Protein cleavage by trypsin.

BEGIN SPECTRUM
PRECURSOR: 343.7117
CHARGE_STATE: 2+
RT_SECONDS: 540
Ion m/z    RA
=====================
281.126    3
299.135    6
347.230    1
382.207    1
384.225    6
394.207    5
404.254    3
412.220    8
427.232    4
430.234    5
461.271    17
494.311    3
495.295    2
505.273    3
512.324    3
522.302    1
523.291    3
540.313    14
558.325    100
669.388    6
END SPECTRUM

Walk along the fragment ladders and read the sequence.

The precursor at m/z 343.7117 with charge 2+ has a neutral mass of 685.409 Da.

y series (read from the C-terminus; start 19.018, water plus a proton):
y 347.230: +328.212 = a stretch that the mass alone does not identify
y 404.254: +57.024 = G
y 461.271: +57.017 = G
y 558.325: +97.054 = P
From the last y ion to the whole peptide (MH+): 128.09 = K

b series, N-terminal residue first, counted from a proton (1.007):
b 427.232: +426.225 = a stretch that the mass alone does not identify
b 540.313: +113.081 = L/I
What is left from the last b ion to MH+ less water: 128.09 = K

From b 427.232, y 347.230 and the neutral mass: 87.04 = S

The matched peptide reads KPGGSLK and has a calculated mass of 685.412 Da. The steps do not tell L from I, so the letters chosen there are not shown by the ladders.

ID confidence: firm, 99%
Assigned peaks: y_3 at 347.230, y_4 at 404.254, y_5 at 461.271, y_6 at 558.325, b_5 at 427.232, b_6 at 540.313, b_6-H2O at 522.302, b_6-NH3 at 523.291, PGGS internal at 299.135, PGGSL internal at 412.220